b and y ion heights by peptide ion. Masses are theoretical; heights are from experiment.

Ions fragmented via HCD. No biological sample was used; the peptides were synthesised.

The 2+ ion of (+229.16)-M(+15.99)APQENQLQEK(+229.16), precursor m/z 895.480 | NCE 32
376.276	48	y1+
377.206	40	b1+
448.243	52	b2+
505.318	29	y2+
545.295	2	b3+
633.377	35	y3+
671.862	23	y9++
673.354	5	b4+
707.380	15	y10++
746.461	22	y4+
802.397	10	b5+
874.520	12	y5+
916.440	5	b6+
988.562	27	y6+
1044.498	8	b7+
1117.605	17	y7+
1157.582	10	b8+
1245.664	6	y8+
1285.641	7	b9+
1342.716	100	y9+
1413.754	38	y10+

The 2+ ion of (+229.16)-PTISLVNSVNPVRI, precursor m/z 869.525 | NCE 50
288.203	10	y2+
428.271	82	b2+
484.324	20	y4+
541.355	40	b3+
598.367	11	y5+
628.387	100	b4+
697.436	6	y6+
741.471	69	b5+
784.468	5	y7+
840.539	26	b6+
954.582	13	b7+
997.579	6	y9+
1197.695	5	y11+

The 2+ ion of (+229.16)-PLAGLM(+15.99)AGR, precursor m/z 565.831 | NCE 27
175.119	91	y1+
232.140	13	y2+
303.178	24	y3+
440.307	93	b2+
511.344	100	b3+
563.297	14	y5+
568.366	28	b4+
620.318	57	y6+
681.450	56	b5+
691.356	47	y7+
804.440	26	y8+
828.485	46	b6+
899.522	31	b7+
956.544	38	b8+

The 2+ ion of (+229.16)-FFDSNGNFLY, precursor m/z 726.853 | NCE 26
182.081	6	y1+
295.165	21	y2+
377.239	4	b1+
442.234	2	y3+
524.307	8	b2+
639.334	19	b3+
726.366	12	b4+
840.409	11	b5+
897.430	19	b6+
1011.473	100	b7+
1158.542	85	b8+
1271.626	6	b9+

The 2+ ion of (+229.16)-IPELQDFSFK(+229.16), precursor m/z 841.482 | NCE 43
343.254	100	b1+
376.276	51	y1+
440.307	3	b2+
523.344	30	y2+
569.350	18	b3+
610.376	34	y3+
682.434	5	b4+
757.445	33	y4+
810.492	2	b5+
872.472	15	y5+
925.519	9	b6+
1000.530	7	y6+
1072.588	1	b7+
1113.614	6	y7+
1242.657	2	y8+
1339.710	16	y9+

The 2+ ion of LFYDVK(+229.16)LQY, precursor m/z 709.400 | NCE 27
182.081	3	y1+
261.160	55	b2+
310.140	13	y2+
423.224	8	y3+
424.223	5	b3+
497.792	3	y6++
498.292	23	b6++
539.250	16	b4+
554.834	11	b7++
579.324	7	y7++
618.863	9	b8++
638.318	5	b5+
652.858	3	y8++
780.482	67	y4+
879.550	29	y5+
994.577	75	y6+
995.576	74	b6+
1108.660	34	b7+
1157.640	100	y7+
1304.709	6	y8+

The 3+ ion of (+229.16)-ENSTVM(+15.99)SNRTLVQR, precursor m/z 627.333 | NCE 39
175.119	100	y1+
303.178	12	y2+
359.213	21	b1+
402.246	17	y3+
443.764	25	y7++
473.256	17	b2+
487.281	12	y8++
515.330	21	y4+
560.288	21	b3+
616.378	25	y5+
661.335	42	b4+
739.877	8	b11++
760.404	17	b5+
789.411	4	b12++

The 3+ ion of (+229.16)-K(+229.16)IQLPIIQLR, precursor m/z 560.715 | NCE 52
175.119	53	y1+
288.203	10	y2+
294.218	39	b1++
350.760	31	b2++
414.789	100	b3++
416.262	7	y3+
471.331	35	b4++
519.857	6	b5++
529.346	10	y4+
576.399	2	b6++
587.428	15	b1+
642.430	6	y5+
700.512	5	b2+
739.482	14	y6+
828.571	6	b3+
852.567	2	y7+
941.655	2	b4+
1093.709	2	y9+

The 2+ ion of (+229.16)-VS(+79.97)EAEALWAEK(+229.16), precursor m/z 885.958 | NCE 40
329.239	53	b1+
376.276	100	y1+
496.237	6	b2+
505.318	49	y2+
576.355	58	y3+
625.280	7	b3+
696.317	5	b4+
762.435	47	y4+
825.359	9	b5+
875.519	17	y5+
896.396	7	b6+
946.556	18	y6+
1009.480	3	b7+
1075.599	9	y7+
1146.636	6	y8+
1275.678	5	y9+

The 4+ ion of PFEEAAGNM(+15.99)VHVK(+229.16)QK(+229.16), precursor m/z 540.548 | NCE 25
245.128	25	b2+
366.578	2	y5+++
374.171	11	b3+
376.276	13	y1+
431.300	9	y3++
448.613	2	y7+++
480.834	8	y4++
503.214	9	b4+
505.634	18	y9+++
529.313	30	y10+++
549.363	20	y5++
552.992	38	y11+++
574.251	5	b5+
596.006	28	y12+++
598.898	6	y6++
639.021	100	y13+++
688.043	51	y14+++
757.948	6	y9++
793.466	3	y10++

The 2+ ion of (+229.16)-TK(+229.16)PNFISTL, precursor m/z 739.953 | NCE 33
132.102	2	y1+
233.150	8	y2+
320.182	3	y3+
331.218	7	b1+
450.289	16	b4++
523.824	81	b5++
580.366	100	b6++
623.882	70	b7++
674.405	35	b8++
688.476	18	b2+
791.430	17	y7+
899.571	4	b4+
1046.640	6	b5+
1148.688	6	y8+
1159.724	5	b6+

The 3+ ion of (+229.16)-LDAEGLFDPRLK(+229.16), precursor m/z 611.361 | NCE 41
323.234	2	y3++
343.254	3	b1+
371.760	100	y4++
376.276	7	y1+
458.281	11	b2+
489.360	8	y2+
529.318	4	b3+
658.361	5	b4+
715.382	6	b5+
742.514	2	y4+
828.466	3	b6+
975.535	1	b7+
1090.562	8	b8+

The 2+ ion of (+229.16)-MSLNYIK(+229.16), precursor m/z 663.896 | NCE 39
361.211	60	b1+
376.276	100	y1+
448.243	54	b2+
489.360	43	y2+
561.327	28	b3+
652.423	28	y3+
675.370	60	b4+
766.466	29	y4+
838.433	43	b5+
879.550	12	y5+
951.517	20	b6+
966.582	27	y6+